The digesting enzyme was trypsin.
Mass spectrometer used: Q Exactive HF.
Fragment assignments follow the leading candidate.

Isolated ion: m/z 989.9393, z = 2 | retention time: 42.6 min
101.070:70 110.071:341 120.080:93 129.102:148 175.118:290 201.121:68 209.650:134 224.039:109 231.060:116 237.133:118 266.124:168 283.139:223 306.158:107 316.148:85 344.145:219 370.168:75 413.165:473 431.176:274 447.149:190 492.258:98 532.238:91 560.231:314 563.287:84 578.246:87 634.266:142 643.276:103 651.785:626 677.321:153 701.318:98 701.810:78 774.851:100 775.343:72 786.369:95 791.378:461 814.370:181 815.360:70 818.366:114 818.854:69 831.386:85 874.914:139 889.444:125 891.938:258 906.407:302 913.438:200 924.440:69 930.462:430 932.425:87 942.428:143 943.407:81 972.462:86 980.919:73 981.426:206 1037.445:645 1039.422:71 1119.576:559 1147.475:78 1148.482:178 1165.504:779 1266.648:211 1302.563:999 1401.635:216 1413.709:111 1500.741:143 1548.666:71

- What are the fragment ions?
  175.12 [y1+], 306.16 [y2+], 492.26 [y4+], 791.38 [y7+], 906.41 [y8+], 1037.45 [y9+], 1165.50 [y10+], 1401.64 [y12+], 701.32 [y12++], 774.85 [y13++], 818.37 [y14++], 874.91 [y15++], 932.43 [y16++], 231.06 [b2+], 344.15 [b3+], 431.18 [b4+], 578.25 [b5+], 814.37 [b7+], 942.43 [b8+], 1148.48 [y10-NH3+], 643.28 [y11-NH3++], 413.17 [b4-H2O+], 560.23 [b5-H2O+], 316.15 [a3+], 981.43 [precursor-NH3++], 201.12 [int LS], 237.13 [int VH], 266.12 [int HQ], 101.07 [Imm-Q], 110.07 [Imm-H], 120.08 [Imm-F]

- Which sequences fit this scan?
  DDLSFVHQMDNNASVMR
Reliability: 0.99